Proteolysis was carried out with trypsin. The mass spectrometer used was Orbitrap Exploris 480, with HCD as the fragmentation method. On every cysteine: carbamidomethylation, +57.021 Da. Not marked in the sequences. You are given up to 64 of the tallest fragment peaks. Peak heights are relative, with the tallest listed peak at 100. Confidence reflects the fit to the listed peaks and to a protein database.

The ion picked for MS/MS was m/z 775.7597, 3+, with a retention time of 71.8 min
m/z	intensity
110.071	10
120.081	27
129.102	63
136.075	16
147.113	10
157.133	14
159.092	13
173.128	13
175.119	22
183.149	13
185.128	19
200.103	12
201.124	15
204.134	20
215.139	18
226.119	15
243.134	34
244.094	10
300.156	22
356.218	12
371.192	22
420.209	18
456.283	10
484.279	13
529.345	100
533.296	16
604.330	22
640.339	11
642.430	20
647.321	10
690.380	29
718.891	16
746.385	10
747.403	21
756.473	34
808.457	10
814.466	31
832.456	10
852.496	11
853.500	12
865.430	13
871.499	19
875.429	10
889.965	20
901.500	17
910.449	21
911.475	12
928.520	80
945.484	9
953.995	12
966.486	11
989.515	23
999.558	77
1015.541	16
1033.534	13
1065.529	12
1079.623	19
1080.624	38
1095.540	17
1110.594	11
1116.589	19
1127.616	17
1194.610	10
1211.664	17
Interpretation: LADALVGSVLAAQTNSPIALTDGK
Confidence in the match: almost certain
Molecular formula: C101H173N27O35; Calculated monoisotopic mass: 2324.2587 Da; Precursor mass error: -0.6 ppm; Explained intensity: 26%
What each peak is: 129.102 is y1-H2O+, 814.466 is y8+, 300.156 is b3+, 371.192 is b4+, 604.330 is y6+, 204.134 is y2+, 185.128 is b2+, 1116.589 is y11+, 420.209 is y4+, 901.500 is y9+, 1015.541 is y10+, 533.296 is y5+, 157.133 is a2+, 484.279 is b5+, 456.283 is a5+, 808.457 is b9-H2O+, 147.113 is y1+